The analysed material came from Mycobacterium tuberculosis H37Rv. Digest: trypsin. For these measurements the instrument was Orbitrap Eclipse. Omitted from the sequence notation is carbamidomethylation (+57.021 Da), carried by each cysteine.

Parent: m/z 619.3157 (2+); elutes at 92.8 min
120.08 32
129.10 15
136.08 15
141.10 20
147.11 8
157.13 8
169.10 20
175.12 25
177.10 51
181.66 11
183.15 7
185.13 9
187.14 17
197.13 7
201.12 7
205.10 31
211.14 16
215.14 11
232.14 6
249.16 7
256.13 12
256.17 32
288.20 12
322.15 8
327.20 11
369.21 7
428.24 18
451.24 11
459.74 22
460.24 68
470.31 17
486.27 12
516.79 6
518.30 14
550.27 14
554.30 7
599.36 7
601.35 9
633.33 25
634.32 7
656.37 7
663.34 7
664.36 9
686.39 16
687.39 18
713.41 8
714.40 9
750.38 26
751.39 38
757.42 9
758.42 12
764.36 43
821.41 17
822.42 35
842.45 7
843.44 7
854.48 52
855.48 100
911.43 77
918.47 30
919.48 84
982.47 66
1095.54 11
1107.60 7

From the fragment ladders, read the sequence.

Precursor m/z 619.3157, charge 2+, neutral mass 1236.617 Da.

Start at 19.018 (water plus a proton) and follow the y series from the C-terminus:
y1 175.12: +156.10 = R
y2 288.20: +113.08 = L/I
y4 518.30: +230.10 = a gap consistent with E + T, or M + V
y5 633.33: +115.03 = D
y6 764.36: +131.03 = M
y7 911.43: +147.07 = F
y8 982.47: +71.04 = A
y9 1095.54: +113.07 = L/I
Remaining mass between the last y ion and MH+: 142.08 = perhaps A + A

The b ions, taken from the N-terminus, build up from a proton (1.007):
b? 256.17: +255.16 = a gap consistent with R + V
b? 327.20: +71.03 = A

Putting the steps together: <142.08>LAFMD<230.10>LR. This is not a full sequence. I and L are not distinguished.

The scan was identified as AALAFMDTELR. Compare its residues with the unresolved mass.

142.08 Da is AA, whose residues add up to 142.074.
230.10 Da is TE, whose residues add up to 230.090.
Calculated mass 1236.617 Da; observed 1236.617 Da.

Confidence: 0.99
Fragment matches: 120.08 imm F, 175.12 y1, 256.17 b3, 288.20 y2, 327.20 b4, 518.30 y4, 633.33 y5, 764.36 y6, 911.43 y7, 982.47 y8, 1095.54 y9
Likely also present: GFLPASLVEM[+15.9949]R, charge 2, m/z 618.33; its peaks: 205.10 b2, 322.15 y2, 486.27 b5, 550.27 y4, 686.39 b7, 750.38 y6, 918.47 y8